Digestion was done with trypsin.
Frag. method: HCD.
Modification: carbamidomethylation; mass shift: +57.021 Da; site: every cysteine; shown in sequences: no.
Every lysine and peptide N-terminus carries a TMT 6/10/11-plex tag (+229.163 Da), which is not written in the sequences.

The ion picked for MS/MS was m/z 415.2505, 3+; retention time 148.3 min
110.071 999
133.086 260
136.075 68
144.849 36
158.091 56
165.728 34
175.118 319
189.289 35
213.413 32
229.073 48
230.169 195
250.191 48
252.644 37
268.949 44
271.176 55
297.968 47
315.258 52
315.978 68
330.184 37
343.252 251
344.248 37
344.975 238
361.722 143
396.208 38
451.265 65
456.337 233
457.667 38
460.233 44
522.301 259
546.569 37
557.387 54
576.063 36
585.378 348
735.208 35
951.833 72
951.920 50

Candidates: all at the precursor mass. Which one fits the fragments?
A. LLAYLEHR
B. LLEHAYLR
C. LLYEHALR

B - LLEHAYLR. The b and y ion matches total 3 for A, 8 for B and 3 for C.

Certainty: 99%
Annotated peaks: 175.118 y1 | 451.265 y3 | 522.301 y4 | 330.184 y5 2+ | 343.252 b1 | 456.337 b2 | 585.378 b3 | 361.722 b4 2+ | 158.091 y1-NH3 | 271.176 y2-NH3 | 315.258 a1 | 557.387 a3 | 110.071 imm H | 136.075 imm Y | 230.169 whole tag